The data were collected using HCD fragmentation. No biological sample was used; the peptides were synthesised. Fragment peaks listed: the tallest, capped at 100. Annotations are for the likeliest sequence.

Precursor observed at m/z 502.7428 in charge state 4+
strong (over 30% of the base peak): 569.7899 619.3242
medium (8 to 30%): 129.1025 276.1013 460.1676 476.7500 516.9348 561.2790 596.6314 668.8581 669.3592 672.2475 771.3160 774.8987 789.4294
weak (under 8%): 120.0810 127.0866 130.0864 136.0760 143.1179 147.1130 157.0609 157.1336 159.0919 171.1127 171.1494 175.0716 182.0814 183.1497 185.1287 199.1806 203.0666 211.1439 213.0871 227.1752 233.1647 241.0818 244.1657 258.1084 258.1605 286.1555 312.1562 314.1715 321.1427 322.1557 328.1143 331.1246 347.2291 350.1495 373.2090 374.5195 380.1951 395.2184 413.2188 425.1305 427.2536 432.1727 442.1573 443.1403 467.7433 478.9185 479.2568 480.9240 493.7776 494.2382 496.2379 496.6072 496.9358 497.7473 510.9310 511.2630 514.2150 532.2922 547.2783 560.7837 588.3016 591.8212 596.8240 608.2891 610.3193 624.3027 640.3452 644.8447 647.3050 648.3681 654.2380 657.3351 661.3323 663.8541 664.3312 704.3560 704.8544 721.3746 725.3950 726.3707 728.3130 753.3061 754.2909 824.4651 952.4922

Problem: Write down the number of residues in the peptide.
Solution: Residue count: 16.

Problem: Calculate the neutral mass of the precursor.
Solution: With 1.00728 as the proton mass, (m/z − 1.00728) × 4 = 2006.942 Da.

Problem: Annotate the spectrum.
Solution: [(147.11, "y1"), (244.17, "y2"), (532.29, "y4"), (661.33, "y5"), (789.43, "y6"), (395.22, "y6(2+)"), (952.49, "y7"), (476.75, "y7(2+)"), (569.79, "y8(2+)"), (380.20, "y8(3+)"), (619.32, "y9(2+)"), (413.22, "y9(3+)"), (668.86, "y10(2+)"), (726.37, "y11(2+)"), (774.90, "y12(2+)"), (516.93, "y12(3+)"), (203.07, "b2"), (331.12, "b3"), (460.17, "b4"), (672.25, "b6"), (771.32, "b7"), (129.10, "y1-H2O"), (130.09, "y1-NH3"), (467.74, "y7-H2O(2+)"), (560.78, "y8-H2O(2+)"), (561.28, "y8-NH3(2+)"), (610.32, "y9-H2O(2+)"), (442.16, "b4-H2O"), (443.14, "b4-NH3"), (654.24, "b6-H2O"), (753.31, "b7-H2O"), (754.29, "b7-NH3"), (175.07, "a2"), (432.17, "a4"), (213.09, "internal-PD"), (258.11, "internal-QE"), (258.16, "internal-VW-CO"), (286.16, "internal-VW"), (312.16, "internal-PDV"), (314.17, "internal-DVV"), (322.16, "internal-WY-CO"), (350.15, "internal-WY"), (136.08, "imm(Y)"), (159.09, "imm(W)"), (669.36, "y10(2+) iso1")]

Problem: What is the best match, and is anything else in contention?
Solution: SDQEPDVVWYKEC[Carbamidomethyl]KPK
ID confidence: high, 99%

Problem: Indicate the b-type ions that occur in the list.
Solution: b2, b3, b4, b6 and b7.

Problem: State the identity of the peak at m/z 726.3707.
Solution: Ion y11(2+) is the peak at m/z 726.3707: the last 11 residues (DVVWYKECKPK), charge 2+.

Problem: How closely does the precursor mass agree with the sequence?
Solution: The computed m/z is 502.7425; the error is therefore +0.7 ppm.

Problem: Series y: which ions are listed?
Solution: y1, y2, y4, y5, y6, y7, y8, y9, y10, y11 and y12.